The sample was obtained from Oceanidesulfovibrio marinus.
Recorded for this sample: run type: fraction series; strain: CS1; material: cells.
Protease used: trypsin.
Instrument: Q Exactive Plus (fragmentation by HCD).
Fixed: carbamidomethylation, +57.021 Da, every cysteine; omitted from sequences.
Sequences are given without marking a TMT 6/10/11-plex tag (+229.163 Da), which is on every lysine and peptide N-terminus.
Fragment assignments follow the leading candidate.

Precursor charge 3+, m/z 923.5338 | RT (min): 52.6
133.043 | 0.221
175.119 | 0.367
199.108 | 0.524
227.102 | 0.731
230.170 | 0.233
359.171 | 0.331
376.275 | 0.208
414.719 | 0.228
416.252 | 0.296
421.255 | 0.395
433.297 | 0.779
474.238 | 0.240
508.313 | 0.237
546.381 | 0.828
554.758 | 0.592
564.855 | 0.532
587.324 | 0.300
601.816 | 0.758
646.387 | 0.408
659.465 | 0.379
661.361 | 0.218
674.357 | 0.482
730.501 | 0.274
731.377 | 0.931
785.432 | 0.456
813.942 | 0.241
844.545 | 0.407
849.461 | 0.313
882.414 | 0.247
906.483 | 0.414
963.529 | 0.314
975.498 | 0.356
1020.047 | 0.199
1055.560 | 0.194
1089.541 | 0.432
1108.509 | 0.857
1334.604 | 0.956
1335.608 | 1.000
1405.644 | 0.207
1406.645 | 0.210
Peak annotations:
cleaved tag	230.170
y1	376.275
b3²⁺	416.252
y2	433.297
b5²⁺	508.313
y3	546.381
b6²⁺	564.855
b7²⁺	646.387
y4	659.465
y5	730.501
b9²⁺	785.432
b10²⁺	813.942
y6	844.545
b11²⁺	849.461
b12²⁺	906.483
b14²⁺	1020.047
b15²⁺	1055.560
Match: EKDALLYYDGANLNAILGK 0.98
Calculated monoisotopic mass: 2767.5729 Da
Backbone bonds with an ion: 14 of 18
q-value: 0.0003
Order taken from the database: E1-D3, A4-L5, Y8-D9
Looks chimeric with: EDLSGPFNLCAPEPENMTDFVR, 3+, precursor 923.11. Ions: y1 175.119, y3 421.255, b2 474.238, b3 587.324, b4 674.357, b5 731.377, y7 882.414, b7 975.498, b8 1089.541, y9 1108.509, y11 1334.604, y12 1405.644